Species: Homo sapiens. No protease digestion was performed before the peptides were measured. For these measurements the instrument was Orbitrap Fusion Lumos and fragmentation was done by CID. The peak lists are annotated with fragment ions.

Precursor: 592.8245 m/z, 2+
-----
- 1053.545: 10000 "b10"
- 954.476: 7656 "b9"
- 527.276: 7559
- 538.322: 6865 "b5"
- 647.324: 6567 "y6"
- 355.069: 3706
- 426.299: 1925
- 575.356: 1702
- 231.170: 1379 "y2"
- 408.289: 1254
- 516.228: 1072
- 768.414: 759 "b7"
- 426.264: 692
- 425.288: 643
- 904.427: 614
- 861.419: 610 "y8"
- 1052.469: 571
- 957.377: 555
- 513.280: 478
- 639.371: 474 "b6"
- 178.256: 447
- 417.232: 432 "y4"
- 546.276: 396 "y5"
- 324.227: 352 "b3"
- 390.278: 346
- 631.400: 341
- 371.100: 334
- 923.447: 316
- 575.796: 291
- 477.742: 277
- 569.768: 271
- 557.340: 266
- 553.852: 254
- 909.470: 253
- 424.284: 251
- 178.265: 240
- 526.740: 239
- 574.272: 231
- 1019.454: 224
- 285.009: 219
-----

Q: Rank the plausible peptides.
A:
1) LPIDVTEGEVI (0.99)

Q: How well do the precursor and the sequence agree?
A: The deviation from the calculated m/z of 592.8241 is +0.7 ppm.

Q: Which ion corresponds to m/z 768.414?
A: m/z 768.414, ion b7, the first 7 residues (LPIDVTE), charge 1+.